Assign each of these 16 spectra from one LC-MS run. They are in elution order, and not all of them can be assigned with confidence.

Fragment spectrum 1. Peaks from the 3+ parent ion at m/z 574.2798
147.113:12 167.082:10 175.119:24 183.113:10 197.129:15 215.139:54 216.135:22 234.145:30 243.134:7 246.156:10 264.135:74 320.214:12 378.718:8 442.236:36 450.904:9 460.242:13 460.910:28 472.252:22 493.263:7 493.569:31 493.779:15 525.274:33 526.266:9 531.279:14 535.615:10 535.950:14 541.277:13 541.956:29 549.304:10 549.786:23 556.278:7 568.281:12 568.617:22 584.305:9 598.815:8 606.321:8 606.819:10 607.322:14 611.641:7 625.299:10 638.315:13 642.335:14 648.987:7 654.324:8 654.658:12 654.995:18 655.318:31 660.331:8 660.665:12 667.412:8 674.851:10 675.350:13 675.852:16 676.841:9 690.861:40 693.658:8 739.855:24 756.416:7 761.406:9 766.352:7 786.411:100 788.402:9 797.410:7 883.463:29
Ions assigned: {"y1": 147.113, "y2": 234.145, "y4": 460.242, "y5": 531.279, "y7++": 378.718, "y13++": 739.855, "y13+++": 493.569, "b2": 243.134, "y2-H2O": 216.135, "y11-H3PO4++": 598.815, "y13-H3PO4++": 690.861, "a2": 215.139}
Putative peptide: ELPSKQDS(ph)PKAPESK
Reliability: 0.95
Chemical formula: C70H118N19O29P | Calculated monoisotopic mass: 1719.8080 Da | Share of listed intensity explained: 23% | Protein: Protein piccolo (Pclo, Q9QYX7) | Position in protein: 629-643 | Species: Mus musculus | Order not shown by the fragments: E1-L2, P3-S8, P9-K10, P12-E13

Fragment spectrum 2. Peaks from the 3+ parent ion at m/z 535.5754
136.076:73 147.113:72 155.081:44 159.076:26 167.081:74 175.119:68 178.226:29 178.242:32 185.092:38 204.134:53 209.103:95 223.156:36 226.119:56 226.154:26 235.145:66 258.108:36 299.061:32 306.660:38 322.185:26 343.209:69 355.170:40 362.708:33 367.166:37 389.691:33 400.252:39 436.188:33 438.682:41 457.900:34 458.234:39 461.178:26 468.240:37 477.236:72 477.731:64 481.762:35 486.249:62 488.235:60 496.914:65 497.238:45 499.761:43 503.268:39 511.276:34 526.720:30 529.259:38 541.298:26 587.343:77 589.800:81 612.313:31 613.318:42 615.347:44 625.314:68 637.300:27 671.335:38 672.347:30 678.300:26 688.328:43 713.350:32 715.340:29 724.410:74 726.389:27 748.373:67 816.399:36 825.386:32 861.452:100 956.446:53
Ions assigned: {"y1": 175.119, "y5": 587.343, "y6": 724.410, "y6++": 362.708, "y8++": 481.762, "y10++": 589.800, "y11++": 625.314, "b3-H3PO4": 258.108}
Putative peptide: S(ph)TSATDTHHVELAR
Reliability: 0.65
Other contenders: ST(ph)SATDTHHVELAR, probability 0.25; STS(ph)ATDTHHVELAR, probability 0.10
Protein: Branched-chain alpha-ketoacid dehydrogenase kinase (Bckdk, O55028) | Position in protein: 31-44 | Species: Mus musculus

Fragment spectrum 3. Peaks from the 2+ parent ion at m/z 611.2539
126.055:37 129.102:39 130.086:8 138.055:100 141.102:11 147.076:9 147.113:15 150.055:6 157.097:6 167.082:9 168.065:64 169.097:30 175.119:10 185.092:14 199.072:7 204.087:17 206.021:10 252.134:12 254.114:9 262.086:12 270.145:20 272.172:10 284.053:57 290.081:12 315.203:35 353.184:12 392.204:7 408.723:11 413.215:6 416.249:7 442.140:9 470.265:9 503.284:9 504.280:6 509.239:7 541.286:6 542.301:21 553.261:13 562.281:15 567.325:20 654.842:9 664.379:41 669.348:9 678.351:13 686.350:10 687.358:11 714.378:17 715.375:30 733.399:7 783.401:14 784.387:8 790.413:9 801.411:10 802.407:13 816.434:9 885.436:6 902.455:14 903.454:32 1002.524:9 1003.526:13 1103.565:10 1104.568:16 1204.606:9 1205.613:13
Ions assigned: {"y1": 175.119, "y2": 272.172, "y5": 567.325, "y6": 664.379, "b2": 290.081, "y7-H3PO4": 733.399, "a2": 262.086}
Putative peptide: C(cam)ETS(ph)PPPTPR
Reliability: 0.85
Other contenders: C(cam)ET(ph)SPPPTPR, probability 0.05
Chemical formula: C47H77N14O20PS | Calculated monoisotopic mass: 1220.4897 Da | Share of listed intensity explained: 11% | Protein: Liprin-alpha-2 (Ppfia2, Q8BSS9) | Position in protein: 771-780 | Species: Mus musculus | Order not shown by the fragments: C1-E2, T3-S4, P6-T8

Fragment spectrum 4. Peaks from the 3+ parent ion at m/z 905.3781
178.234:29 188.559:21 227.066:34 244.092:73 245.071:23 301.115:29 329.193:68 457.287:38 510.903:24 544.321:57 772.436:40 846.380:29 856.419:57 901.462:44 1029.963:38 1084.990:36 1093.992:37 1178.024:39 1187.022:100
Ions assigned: {"y3": 329.193, "y4": 457.287, "y5": 544.321, "y7": 772.436, "y8": 901.462, "b2": 244.092, "b3": 301.115, "y19-H3PO4++": 1093.992, "y21-H3PO4++": 1187.022, "b2-NH3": 227.066}
Putative peptide: DQGEEEES(ph)SRQEAEEEEVSKPGR
Reliability: 0.45
Other contenders: DQGEEEESS(ph)RQEAEEEEVSKPGR, probability 0.45
Protein: ATP-binding cassette sub-family A member 7 (Abca7, Q91V24) | Position in protein: 2117-2139 | Species: Mus musculus

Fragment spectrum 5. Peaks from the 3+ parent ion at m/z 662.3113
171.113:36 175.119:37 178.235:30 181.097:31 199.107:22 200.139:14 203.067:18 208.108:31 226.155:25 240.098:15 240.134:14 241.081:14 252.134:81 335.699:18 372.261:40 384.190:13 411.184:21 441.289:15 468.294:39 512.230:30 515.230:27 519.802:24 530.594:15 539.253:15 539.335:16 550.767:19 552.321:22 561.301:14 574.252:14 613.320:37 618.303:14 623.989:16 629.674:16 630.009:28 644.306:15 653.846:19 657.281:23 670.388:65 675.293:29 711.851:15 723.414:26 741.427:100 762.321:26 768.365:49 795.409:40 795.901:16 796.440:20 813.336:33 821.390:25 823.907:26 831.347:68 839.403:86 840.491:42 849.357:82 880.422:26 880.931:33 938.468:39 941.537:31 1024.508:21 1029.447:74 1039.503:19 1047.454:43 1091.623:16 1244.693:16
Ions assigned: {"y3": 372.261, "y4": 539.253, "y6": 768.365, "y7": 839.403, "y8": 938.468, "y9": 1039.503, "b4": 411.184, "b5": 512.230, "b6": 675.293, "b7": 762.321, "b8": 849.357, "b10": 1047.454, "y4-H3PO4": 441.289, "y6-H3PO4": 670.388, "y6-H3PO4++": 335.699, "y7-H3PO4": 741.427, "y7-H2O": 821.390, "y8-H3PO4": 840.491, "y9-H3PO4": 941.537, "y10-H3PO4++": 519.802, "b6-H2O": 657.281, "b8-H2O": 831.347, "b10-H2O": 1029.447, "b10-H2O++": 515.230, "int VA": 171.113, "int PT-H2O": 181.097, "int PT": 199.107, "int PK": 226.155}
Putative peptide: AAMHTYSSPTVATQS(ph)PKK
Reliability: 0.99
Chemical formula: C82H134N23O30PS | Calculated monoisotopic mass: 1983.9125 Da | Share of listed intensity explained: 57% | Protein: Probable ATP-dependent RNA helicase DDX20 (Ddx20, Q9JJY4) | Position in protein: 458-475 | Species: Mus musculus | Order not shown by the fragments: A1-H4, T13-Q14, P16-K18

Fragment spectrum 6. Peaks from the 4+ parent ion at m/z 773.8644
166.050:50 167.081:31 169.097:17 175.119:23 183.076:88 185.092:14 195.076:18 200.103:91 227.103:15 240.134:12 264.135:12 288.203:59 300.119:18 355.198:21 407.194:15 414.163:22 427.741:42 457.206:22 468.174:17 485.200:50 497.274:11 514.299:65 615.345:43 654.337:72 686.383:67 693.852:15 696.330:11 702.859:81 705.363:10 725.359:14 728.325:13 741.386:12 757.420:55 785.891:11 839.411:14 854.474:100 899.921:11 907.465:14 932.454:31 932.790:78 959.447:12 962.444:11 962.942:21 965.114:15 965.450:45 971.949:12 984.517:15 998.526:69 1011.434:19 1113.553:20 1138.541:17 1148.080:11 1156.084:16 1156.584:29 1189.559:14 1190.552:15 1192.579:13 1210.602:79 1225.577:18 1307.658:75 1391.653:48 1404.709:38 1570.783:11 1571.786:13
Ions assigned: {"y1": 175.119, "y2": 288.203, "y4": 514.299, "y5": 615.345, "y6": 686.383, "y7": 757.420, "y8": 854.474, "y8++": 427.741, "y10": 998.526, "y11": 1113.553, "y12": 1210.602, "y13": 1307.658, "y13++": 654.337, "y14": 1404.709, "y14++": 702.859, "y28+++": 965.114, "b2": 200.103, "y4-NH3": 497.274, "y14-H2O++": 693.852, "y16-H3PO4": 1570.783, "y16-H3PO4++": 785.891, "y23-H3PO4++": 1156.084, "b2-NH3": 183.076, "b25-H3PO4++": 1190.552, "int PS-H2O": 167.081, "int AP": 169.097, "int PS": 185.092, "int PE": 227.103, "int PAA": 240.134, "int PSD": 300.119, "int PEK": 355.198, "int PPPD": 407.194, "int PSDN": 414.163, "int PSDNA": 485.200, "y28+++ 13C": 965.450, "y23-H3PO4++ 13C": 1156.584, "y16-H3PO4 13C": 1571.786}
Putative peptide: AQPSDNAPEKGNKSPS(ph)PPPDGSPAATPEIR
Reliability: 0.65
Other contenders: AQPSDNAPEKGNKS(ph)PSPPPDGSPAATPEIR, probability 0.30
Protein: Myc box-dependent-interacting protein 1 (Bin1, O08539) | Position in protein: 283-312 | Species: Mus musculus

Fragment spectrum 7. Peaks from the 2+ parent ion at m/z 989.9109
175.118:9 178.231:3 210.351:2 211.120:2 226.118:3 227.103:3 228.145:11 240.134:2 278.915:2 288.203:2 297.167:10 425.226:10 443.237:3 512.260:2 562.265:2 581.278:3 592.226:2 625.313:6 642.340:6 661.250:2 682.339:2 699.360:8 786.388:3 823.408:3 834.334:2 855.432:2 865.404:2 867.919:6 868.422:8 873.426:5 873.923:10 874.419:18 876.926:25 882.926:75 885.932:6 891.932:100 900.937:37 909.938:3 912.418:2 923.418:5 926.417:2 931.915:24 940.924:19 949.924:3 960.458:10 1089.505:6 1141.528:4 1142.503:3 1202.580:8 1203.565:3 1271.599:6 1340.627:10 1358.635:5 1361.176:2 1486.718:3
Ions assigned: {"y1": 175.118, "y2": 288.203, "y5": 642.340, "y6": 699.360, "y7": 786.388, "y8": 873.426, "y9": 960.458, "y10": 1089.505, "y11": 1202.580, "b2": 228.145, "y5-NH3": 625.313, "y6-NH3": 682.339, "y12-H3PO4": 1271.599, "y13-H3PO4": 1358.635, "b2-NH3": 211.120, "b3-H3PO4": 297.167, "b4-H3PO4": 425.226, "b5-H3PO4": 512.260, "b5-H2O": 592.226, "parent-H3PO4++": 940.924}
Putative peptide: RAS(ph)QSS(ph)LESSSGPPC(cam)IR
Reliability: 0.80
Other contenders: RAS(ph)QS(ph)SLESSSGPPC(cam)IR, probability 0.15; RASQS(ph)S(ph)LESSSGPPC(cam)IR, probability 0.05
Protein: Regulating synaptic membrane exocytosis protein 1 (Rims1, Q99NE5) | Position in protein: 1446-1462 | Species: Mus musculus

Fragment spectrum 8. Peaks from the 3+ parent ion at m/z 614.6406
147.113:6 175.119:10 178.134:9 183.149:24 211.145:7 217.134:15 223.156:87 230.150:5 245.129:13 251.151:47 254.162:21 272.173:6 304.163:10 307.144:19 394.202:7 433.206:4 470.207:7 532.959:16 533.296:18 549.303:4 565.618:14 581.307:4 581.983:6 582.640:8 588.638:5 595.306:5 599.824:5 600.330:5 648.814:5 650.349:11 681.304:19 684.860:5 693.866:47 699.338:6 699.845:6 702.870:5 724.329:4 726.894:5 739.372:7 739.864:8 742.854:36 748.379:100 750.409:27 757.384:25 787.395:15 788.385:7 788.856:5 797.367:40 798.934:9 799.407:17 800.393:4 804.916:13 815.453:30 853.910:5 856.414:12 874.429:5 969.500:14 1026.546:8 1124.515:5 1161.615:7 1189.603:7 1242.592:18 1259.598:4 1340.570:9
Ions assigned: {"y1": 175.119, "y2": 304.163, "y3": 433.206, "y6": 787.395, "y6++": 394.202, "y10++": 648.814, "y11++": 699.338, "y12++": 742.854, "y14+++": 565.618, "b2": 245.129, "y7-H3PO4": 856.414, "y8-H3PO4": 969.500, "y9-H3PO4++": 549.303, "y10-H3PO4++": 599.824, "y11-H3PO4++": 650.349, "y12-H3PO4++": 693.866, "y13-H3PO4++": 750.409, "y14-H3PO4++": 798.934, "a2": 217.134, "parent-H3PO4+++": 581.983, "y10-H3PO4++ 13C": 600.330, "y11++ 13C": 699.845}
Putative peptide: FPISTTKIS(ph)PKEEER
Reliability: 0.99
Chemical formula: C78H129N20O29P | Calculated monoisotopic mass: 1840.8972 Da | Share of listed intensity explained: 30% | Protein: Protein phosphatase 1 regulatory subunit 12A (Ppp1r12a, Q9DBR7) | Position in protein: 414-428 | Species: Mus musculus | Order not shown by the fragments: T6-S9, P10-E12

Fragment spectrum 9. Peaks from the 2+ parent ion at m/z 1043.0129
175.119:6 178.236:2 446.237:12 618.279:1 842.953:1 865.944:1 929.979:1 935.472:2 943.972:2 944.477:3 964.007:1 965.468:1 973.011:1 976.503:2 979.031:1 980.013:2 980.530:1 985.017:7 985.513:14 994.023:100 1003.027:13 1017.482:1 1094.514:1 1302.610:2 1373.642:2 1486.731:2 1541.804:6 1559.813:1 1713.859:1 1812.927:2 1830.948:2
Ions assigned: {"y1": 175.119, "y4": 446.237, "y6": 618.279, "y9": 965.468, "y10": 1094.514, "y16-H3PO4++": 865.944, "y17-H3PO4++": 929.979, "b14-H3PO4": 1541.804, "b17-H3PO4": 1812.927, "parent-H3PO4++": 994.023}
Putative peptide: KQNLLAS(ph)REALYGDAAER
Reliability: 0.90
Chemical formula: C85H142N27O32P | Calculated monoisotopic mass: 2084.0052 Da | Share of listed intensity explained: 68% | Protein: Voltage-dependent P/Q-type calcium channel subunit alpha-1A (Cacna1a, P97445) | Position in protein: 786-803 | Species: Mus musculus | Order not shown by the fragments: K1-R8, A10-Y12, G13-D14, A15-E17

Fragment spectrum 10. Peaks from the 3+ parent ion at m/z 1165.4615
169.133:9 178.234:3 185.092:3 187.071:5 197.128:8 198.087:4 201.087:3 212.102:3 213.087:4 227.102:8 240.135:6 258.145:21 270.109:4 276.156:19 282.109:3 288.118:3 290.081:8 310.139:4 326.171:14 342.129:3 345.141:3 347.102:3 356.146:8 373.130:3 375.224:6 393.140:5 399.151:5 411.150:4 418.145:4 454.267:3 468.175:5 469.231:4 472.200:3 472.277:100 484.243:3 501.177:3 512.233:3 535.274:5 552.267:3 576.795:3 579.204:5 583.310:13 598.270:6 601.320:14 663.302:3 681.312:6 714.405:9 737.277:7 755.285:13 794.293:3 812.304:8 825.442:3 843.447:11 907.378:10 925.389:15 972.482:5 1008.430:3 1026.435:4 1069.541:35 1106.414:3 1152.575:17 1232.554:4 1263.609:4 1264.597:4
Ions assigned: {"y2": 276.156, "y3": 375.224, "y4": 472.277, "y5": 601.320, "y6": 714.405, "y7": 843.447, "y8": 972.482, "y9": 1069.541, "y9++": 535.274, "b4": 345.141, "y2-H2O": 258.145, "y4-H2O": 454.267, "y5-H2O": 583.310, "y7-H2O": 825.442, "y10-H3PO4": 1152.575, "y10-H2O": 1232.554, "y10-H3PO4++": 576.795, "b3-H2O": 198.087, "b8-H3PO4": 755.285, "b9-H3PO4": 812.304, "b10-H3PO4": 925.389, "b11-H3PO4": 1026.435, "b11-H2O": 1106.414, "int PV-CO": 169.133, "int PD-CO": 185.092, "int EG": 187.071, "int PV": 197.128, "int AE": 201.087, "int PD": 213.087, "int PE": 227.102, "int SAE-H2O": 270.109, "int SAE": 288.118, "int EC(cam)": 290.081, "int EPV": 326.171, "int PDE": 342.129, "int GEC(cam)": 347.102, "int PEE": 356.146, "int PDEG": 399.151, "int PEEL": 469.231, "int PDEGI": 512.233, "int PEELE": 598.270}
Putative peptide: GSAES(ph)PDEGITTTEGEGEC(cam)EQT(ph)PEELEPVEK
Reliability: 0.85
Other contenders: something unlisted, probability 0.15
Chemical formula: C135H214N34O68P2S | Calculated monoisotopic mass: 3493.3529 Da | Share of listed intensity explained: 81% | Protein: Microtubule-associated protein 1B (Map1b, P14873) | Position in protein: 884-914 | Species: Mus musculus | Order not shown by the fragments: G1-E4, S5-T22, E30-K31

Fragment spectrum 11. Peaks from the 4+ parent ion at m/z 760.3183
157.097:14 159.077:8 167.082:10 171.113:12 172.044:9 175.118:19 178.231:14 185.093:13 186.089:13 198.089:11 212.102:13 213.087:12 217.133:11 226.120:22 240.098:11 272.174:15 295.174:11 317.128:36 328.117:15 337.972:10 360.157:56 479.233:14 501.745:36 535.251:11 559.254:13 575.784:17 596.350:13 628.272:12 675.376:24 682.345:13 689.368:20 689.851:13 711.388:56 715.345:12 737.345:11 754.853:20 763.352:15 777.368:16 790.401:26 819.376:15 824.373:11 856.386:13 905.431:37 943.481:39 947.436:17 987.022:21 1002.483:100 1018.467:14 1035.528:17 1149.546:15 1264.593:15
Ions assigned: {"y6": 675.376, "y7": 790.401, "y8": 905.431, "y9": 1002.483, "y9++": 501.745, "y10": 1149.546, "y13++": 754.853, "b3": 317.128, "int PFD": 360.157}
Putative peptide: MGQAGS(ph)TIS(ph)NSHAQPFDFPDDSQNAKK
Reliability: 0.20
Other contenders: MGQAGS(ph)TISNS(ph)HAQPFDFPDDSQNAKK, probability 0.20; MGQAGSTIS(ph)NS(ph)HAQPFDFPDDSQNAKK, probability 0.20; MGQAGST(ph)ISNS(ph)HAQPFDFPDDSQNAKK, probability 0.10; something unlisted, probability 0.30

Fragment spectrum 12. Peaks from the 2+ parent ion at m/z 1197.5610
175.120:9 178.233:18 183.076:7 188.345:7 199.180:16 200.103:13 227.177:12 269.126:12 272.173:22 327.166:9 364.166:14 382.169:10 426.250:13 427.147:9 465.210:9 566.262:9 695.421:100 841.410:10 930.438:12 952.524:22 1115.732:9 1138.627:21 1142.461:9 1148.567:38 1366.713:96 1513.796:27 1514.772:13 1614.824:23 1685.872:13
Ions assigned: {"y1": 175.120, "y2": 272.173, "y6": 695.421, "y8": 952.524, "y10": 1138.627, "y12": 1366.713, "y13": 1513.796, "y14": 1614.824, "y15": 1685.872, "b2": 200.103, "b2-NH3": 183.076, "b3-H2O": 269.126, "b10-H3PO4": 930.438, "parent-H3PO4++": 1148.567, "int PASA": 327.166}
Putative peptide: AQSS(ph)PASATFPMSVQEPPTKPR
Reliability: 0.45
Other contenders: AQS(ph)SPASATFPMSVQEPPTKPR, probability 0.35; AQSSPAS(ph)ATFPMSVQEPPTKPR, probability 0.10
Protein: Histone deacetylase 4 (Hdac4, Q6NZM9) | Position in protein: 627-648 | Species: Mus musculus

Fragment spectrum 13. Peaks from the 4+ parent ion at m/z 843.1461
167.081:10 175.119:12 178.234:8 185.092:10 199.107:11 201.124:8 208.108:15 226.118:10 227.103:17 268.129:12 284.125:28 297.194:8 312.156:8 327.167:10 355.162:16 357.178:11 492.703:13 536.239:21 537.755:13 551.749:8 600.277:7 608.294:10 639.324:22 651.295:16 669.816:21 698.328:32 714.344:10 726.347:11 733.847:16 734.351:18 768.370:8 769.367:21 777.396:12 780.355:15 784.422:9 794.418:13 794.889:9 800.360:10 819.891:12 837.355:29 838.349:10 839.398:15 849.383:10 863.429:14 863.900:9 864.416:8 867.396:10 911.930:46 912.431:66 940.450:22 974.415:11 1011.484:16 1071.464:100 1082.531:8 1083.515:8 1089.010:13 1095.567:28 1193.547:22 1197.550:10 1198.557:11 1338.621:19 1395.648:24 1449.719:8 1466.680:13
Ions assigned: {"y1": 175.119, "y6": 651.295, "y8": 837.355, "y9": 974.415, "y10": 1071.464, "y10++": 536.239, "y13": 1338.621, "y13++": 669.816, "y14": 1395.648, "y14++": 698.328, "y15": 1466.680, "y15++": 733.847, "y16++": 769.367, "y17++": 819.891, "y19++": 911.930, "y19+++": 608.294, "y23++": 1089.010, "y23+++": 726.347, "y27+++": 864.416, "b2": 201.124, "b11": 1193.547, "b3-H2O": 312.156, "b11-H3PO4": 1095.567, "b15-H3PO4": 1449.719, "int PS-H2O": 167.081, "int PS": 185.092, "int PE-CO": 199.107, "int GAP": 226.118, "int PE": 227.103, "int PEG": 284.125, "int PEGA": 355.162, "int APST": 357.178, "y15++ 13C": 734.351, "y19++ 13C": 912.431}
Putative peptide: SLEKGPS(ph)LSVDPEGAPSTAAGPGLPHGEGSTAC(cam)R
Reliability: 0.40
Other contenders: SLEKGPSLS(ph)VDPEGAPSTAAGPGLPHGEGSTAC(cam)R, probability 0.35; S(ph)LEKGPSLSVDPEGAPSTAAGPGLPHGEGSTAC(cam)R, probability 0.10
Protein: Voltage-dependent N-type calcium channel subunit alpha-1B (Cacna1b, O55017) | Position in protein: 2056-2089 | Species: Mus musculus

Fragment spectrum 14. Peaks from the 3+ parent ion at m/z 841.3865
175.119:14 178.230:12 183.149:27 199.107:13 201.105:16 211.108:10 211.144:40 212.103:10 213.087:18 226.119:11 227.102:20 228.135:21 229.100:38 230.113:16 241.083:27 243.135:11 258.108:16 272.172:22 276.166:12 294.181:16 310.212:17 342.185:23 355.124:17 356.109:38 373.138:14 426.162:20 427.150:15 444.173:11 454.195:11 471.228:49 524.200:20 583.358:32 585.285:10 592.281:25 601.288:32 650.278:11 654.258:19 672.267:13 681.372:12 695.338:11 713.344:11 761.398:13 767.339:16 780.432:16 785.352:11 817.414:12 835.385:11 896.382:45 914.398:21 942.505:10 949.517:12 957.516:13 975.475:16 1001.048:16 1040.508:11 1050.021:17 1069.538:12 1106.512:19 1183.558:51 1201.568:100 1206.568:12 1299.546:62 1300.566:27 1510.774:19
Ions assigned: {"y11": 1299.546, "y11++": 650.278, "b2": 258.108, "b3": 373.138, "b4": 444.173, "b6": 672.267, "b7": 785.352, "b8": 914.398, "y9-H3PO4": 975.475, "y11-H3PO4": 1201.568, "y11-H3PO4++": 601.288, "y14-H3PO4": 1510.774, "b2-NH3": 241.083, "b3-H2O": 355.124, "b3-NH3": 356.109, "b4-H2O": 426.162, "b4-NH3": 427.150, "b5-NH3": 524.200, "b6-H2O": 654.258, "b7-H2O": 767.339, "b8-H2O": 896.382, "b10-H2O": 1106.512, "b11-NH3": 1206.568, "a2": 230.113, "parent-H2O+++": 835.385, "int PL-CO": 183.149, "int EP-CO": 199.107, "int PM-CO": 201.105, "int PL": 211.144, "int EP": 227.102, "int PM": 229.100, "int IE": 243.135, "int PLV": 310.212, "int PMI": 342.185, "int PMIE": 471.228, "int PEETK": 585.285, "int PEETKQ": 713.344}
Putative peptide: QEDAPMIEPLVPEETKQSS(ph)GEK
Reliability: 0.40
Other contenders: QEDAPMIEPLVPEETKQS(ph)SGEK, probability 0.40; QEDAPMIEPLVPEET(ph)KQSSGEK, probability 0.10
Protein: Band 4.1-like protein 3 (Epb41l3, Q9WV92) | Position in protein: 609-630 | Species: Mus musculus

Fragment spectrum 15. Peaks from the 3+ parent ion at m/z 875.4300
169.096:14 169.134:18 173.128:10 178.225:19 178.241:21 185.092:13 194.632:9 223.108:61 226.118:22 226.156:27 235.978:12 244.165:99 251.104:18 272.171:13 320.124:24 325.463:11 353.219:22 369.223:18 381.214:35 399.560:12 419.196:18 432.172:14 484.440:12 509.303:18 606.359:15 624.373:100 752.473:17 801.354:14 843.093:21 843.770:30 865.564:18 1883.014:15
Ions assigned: {"y2": 244.165, "y6": 624.373, "y7": 752.473, "y8": 865.564, "b2": 251.104, "y2-H2O": 226.156, "y5-H2O": 509.303, "y6-H2O": 606.359, "b3-H2O": 320.124, "b4-H2O": 419.196, "a2": 223.108, "int PS": 185.092, "int PQ": 226.118, "int PPSV": 381.214}
Putative peptide: SYSVDKS(ph)PQDEGLC(cam)LLKPPSVPK
Reliability: 0.50
Other contenders: SYS(ph)VDKSPQDEGLC(cam)LLKPPSVPK, probability 0.10; something unlisted, probability 0.40

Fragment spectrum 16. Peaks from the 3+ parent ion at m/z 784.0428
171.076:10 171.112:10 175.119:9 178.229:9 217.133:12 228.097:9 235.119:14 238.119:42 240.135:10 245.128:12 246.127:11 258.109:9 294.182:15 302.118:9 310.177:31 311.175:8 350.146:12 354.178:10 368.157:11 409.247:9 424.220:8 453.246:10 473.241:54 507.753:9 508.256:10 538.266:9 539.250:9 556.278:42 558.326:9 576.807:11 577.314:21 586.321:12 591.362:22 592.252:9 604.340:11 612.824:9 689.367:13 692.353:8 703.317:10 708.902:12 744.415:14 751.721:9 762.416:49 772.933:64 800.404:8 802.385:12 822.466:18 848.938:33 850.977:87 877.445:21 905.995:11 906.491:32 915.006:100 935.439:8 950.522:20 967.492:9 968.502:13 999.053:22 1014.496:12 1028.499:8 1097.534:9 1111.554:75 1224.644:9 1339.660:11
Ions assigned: {"y2": 310.177, "y3": 409.247, "y7": 762.416, "y8": 877.445, "y9": 1014.496, "y9++": 507.753, "y10": 1111.554, "y10++": 556.278, "y11": 1224.644, "y11++": 612.824, "y12": 1339.660, "y14++": 800.404, "y15++": 848.938, "b2": 171.112, "b3-H3PO4": 240.135, "b10-H3PO4": 1028.499, "int PHD": 350.146, "int PNAA": 354.178, "int PNAAV": 453.246, "int PFLD": 473.241, "int PFLDI": 586.321, "y9++ 13C": 508.256}
Putative peptide: IGS(ph)TTNPFLDIPHDPNAAVYK
Reliability: 0.55
Other contenders: IGSTT(ph)NPFLDIPHDPNAAVYK, probability 0.25; IGST(ph)TNPFLDIPHDPNAAVYK, probability 0.20
Protein: PH and SEC7 domain-containing protein 3 (Psd3, Q2PFD7) | Position in protein: 757-777 | Species: Mus musculus

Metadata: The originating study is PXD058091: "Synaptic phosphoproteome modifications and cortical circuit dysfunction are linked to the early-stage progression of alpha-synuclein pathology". The specimen is from Mus musculus. Mice were injected in the cortex or striatum with mouse alpha-synuclein preformed fibrils (PFFs) or monomeric alpha-synuclein as control to model early synucleinopathy. Phosphoproteomics of sensorimotor cortex homogenates 3 months post-injection compares PFF- versus monomer-injected animals for each injection site. Experimental condition: strain: C57; material: sensorimotor cortex homogenate; treatment: monomeric alpha-synuclein (control); time: 3 months post-injection; extract: phosphopeptide enrichment (PolyMAC). Digestion was done with trypsin. Fragmentation: HCD; instrument: Orbitrap Fusion Lumos.